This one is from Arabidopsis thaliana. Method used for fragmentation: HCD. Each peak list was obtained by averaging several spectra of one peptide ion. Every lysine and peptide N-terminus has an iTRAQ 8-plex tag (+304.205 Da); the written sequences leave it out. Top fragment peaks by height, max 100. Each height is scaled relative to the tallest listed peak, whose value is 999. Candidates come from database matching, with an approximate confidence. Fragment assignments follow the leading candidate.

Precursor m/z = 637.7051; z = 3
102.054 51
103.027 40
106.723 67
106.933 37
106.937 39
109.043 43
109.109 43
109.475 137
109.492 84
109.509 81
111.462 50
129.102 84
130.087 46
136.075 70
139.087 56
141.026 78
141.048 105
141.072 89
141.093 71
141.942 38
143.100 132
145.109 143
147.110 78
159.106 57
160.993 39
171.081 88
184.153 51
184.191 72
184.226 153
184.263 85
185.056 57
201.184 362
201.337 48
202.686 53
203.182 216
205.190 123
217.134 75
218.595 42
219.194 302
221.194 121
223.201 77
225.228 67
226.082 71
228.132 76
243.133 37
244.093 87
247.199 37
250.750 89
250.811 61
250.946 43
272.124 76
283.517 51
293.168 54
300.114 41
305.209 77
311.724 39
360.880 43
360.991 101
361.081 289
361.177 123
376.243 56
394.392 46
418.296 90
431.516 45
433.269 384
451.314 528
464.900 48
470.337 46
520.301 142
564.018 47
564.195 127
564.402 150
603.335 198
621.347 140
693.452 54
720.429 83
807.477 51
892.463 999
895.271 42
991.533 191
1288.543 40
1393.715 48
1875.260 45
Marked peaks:
451.31 → y1
564.40 → y2
693.45 → y3
807.48 → y4
433.27 → b1
520.30 → b2
621.35 → b3
720.43 → b4
892.46 → b6
991.53 → b7
603.34 → b3-H2O
272.12 → internal VGD
102.05 → imm. E
305.21 → cleaved tag
ID: QSTVGDVINELK [0.99]
Modified residues: only the fixed ones
Formula: C69[13C]14H143N21[15N]2O27
Order not shown by the fragments: G5-D6